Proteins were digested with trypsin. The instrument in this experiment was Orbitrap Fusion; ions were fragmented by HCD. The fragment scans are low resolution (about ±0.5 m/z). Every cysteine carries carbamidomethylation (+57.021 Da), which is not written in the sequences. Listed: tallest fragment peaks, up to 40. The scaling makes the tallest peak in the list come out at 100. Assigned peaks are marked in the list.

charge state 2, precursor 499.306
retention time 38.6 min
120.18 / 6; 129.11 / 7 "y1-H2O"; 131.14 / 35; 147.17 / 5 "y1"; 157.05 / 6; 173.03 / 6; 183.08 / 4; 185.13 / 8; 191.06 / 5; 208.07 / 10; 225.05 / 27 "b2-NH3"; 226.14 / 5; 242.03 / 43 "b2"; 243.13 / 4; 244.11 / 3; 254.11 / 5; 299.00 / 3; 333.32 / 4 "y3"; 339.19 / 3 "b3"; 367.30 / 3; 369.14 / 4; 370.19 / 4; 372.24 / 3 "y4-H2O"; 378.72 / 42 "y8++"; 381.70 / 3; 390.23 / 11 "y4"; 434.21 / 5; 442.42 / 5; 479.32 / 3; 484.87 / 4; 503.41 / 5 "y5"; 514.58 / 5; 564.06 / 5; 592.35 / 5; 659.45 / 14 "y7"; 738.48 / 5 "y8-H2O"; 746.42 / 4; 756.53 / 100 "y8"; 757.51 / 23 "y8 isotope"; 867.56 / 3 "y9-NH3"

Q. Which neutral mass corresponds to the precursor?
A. 996.597 Da, i.e. (m/z − 1.00728) × 2.

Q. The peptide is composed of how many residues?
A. Peptide length = 10 residues.

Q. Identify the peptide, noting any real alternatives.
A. LQPGVIGSVK
Confidence: almost certain, 99%
Runners-up: none

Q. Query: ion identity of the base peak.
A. m/z 756.53 is assigned as y8, that is, the last 8 residues (PGVIGSVK), charge 1+.

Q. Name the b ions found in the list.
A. b2 and b3.

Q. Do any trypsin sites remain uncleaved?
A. The peptide contains none.